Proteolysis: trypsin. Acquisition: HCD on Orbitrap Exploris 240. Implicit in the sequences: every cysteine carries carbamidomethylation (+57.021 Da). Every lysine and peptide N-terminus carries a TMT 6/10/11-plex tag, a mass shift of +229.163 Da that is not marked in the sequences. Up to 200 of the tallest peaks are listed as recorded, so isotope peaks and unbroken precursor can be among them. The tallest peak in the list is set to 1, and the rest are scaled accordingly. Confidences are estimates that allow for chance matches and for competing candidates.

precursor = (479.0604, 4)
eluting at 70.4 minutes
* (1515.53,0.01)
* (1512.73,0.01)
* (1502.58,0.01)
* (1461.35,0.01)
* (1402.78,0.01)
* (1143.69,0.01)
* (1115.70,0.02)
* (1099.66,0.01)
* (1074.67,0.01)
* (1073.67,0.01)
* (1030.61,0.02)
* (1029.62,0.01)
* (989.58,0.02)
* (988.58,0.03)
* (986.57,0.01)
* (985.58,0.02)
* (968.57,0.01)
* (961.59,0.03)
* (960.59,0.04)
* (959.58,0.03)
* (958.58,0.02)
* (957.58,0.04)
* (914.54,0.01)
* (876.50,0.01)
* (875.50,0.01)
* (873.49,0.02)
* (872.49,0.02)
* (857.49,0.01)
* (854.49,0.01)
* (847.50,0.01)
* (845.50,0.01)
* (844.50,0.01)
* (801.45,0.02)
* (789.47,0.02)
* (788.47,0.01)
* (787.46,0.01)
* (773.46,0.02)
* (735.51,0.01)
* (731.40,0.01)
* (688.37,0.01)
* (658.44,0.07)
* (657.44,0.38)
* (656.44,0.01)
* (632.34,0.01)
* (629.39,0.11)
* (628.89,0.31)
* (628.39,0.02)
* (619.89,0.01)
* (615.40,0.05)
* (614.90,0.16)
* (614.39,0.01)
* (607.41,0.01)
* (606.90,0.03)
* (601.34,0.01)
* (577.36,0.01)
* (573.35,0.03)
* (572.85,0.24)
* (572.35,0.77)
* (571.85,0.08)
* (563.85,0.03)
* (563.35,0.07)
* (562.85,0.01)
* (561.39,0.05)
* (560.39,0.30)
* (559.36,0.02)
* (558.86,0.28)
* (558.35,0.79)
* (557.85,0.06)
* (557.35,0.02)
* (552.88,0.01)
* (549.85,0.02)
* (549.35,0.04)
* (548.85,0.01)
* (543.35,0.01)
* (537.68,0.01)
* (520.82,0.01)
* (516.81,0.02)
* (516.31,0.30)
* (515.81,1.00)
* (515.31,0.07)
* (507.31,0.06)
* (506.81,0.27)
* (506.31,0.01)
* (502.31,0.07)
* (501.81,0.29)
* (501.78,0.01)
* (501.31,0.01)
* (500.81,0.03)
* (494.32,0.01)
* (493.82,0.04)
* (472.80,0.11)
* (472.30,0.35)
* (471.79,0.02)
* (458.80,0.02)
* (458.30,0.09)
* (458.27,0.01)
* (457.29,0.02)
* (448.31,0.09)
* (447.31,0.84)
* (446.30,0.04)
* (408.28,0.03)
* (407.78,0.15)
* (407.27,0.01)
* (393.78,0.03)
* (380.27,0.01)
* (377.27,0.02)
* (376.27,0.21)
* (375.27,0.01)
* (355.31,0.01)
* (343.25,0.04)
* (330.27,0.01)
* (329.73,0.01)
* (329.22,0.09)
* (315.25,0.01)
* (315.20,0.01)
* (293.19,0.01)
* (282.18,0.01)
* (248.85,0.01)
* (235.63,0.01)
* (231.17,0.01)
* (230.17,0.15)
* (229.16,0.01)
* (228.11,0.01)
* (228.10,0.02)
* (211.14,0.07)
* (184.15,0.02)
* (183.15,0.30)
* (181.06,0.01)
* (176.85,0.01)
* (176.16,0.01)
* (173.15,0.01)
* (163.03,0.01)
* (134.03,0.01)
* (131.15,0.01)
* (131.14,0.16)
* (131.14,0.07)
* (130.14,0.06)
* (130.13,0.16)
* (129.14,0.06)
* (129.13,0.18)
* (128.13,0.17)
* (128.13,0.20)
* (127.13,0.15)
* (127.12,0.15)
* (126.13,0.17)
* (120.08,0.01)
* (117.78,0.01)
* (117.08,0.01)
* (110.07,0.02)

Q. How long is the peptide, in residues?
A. 11 residues long.

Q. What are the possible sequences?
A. INKESLLPIAK
Conf.: 99%
Other candidates: n/a

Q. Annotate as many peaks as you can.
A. 515.81 b5^2+, 447.31 y2, 572.35 b6^2+, 657.44 y4, 472.30 b4^2+, 628.89 b7^2+, 183.15 internal LP-CO, 516.31 b5^2+ 13C, 560.39 y3, 506.81 b5-H2O^2+, 572.85 b6^2+ 13C, 376.27 y1, 128.13 tag reporter, 129.13 tag reporter, 126.13 tag reporter, 128.13 tag reporter, 130.13 tag reporter, 131.14 tag reporter, 127.12 tag reporter, 127.13 tag reporter, 407.78 b3^2+, 230.17 intact tag, 472.80 b4^2+ 13C, 629.39 b7^2+ 13C, 329.22 y4^2+, 448.31 y2 13C, 658.44 y4 13C, 211.14 internal LP, 563.35 b6-H2O^2+, 131.14 tag reporter, 507.31 b5-H2O^2+ 13C, 129.14 tag reporter, 130.14 tag reporter, 561.39 y3 13C, 343.25 b1, 563.85 b6-H2O^2+ 13C, 408.28 b3^2+ 13C, 573.35 b6^2+ 13C2, 1030.61 b5, 457.29 b2, 516.81 b5^2+ 13C2, 377.27 y1 13C, 184.15 internal LP-CO 13C, 1115.70 a6, 315.25 a1, 329.73 y4^2+ 13C, 1143.69 b6, 282.18 internal PIA, 619.89 b7-H2O^2+, 231.17 intact tag 13C, 688.37 internal NKES, 601.34 internal NKE, 131.15 tag reporter

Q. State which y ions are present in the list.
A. y1, y2, y3 and y4.

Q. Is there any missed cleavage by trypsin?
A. Yes, 1: after K3.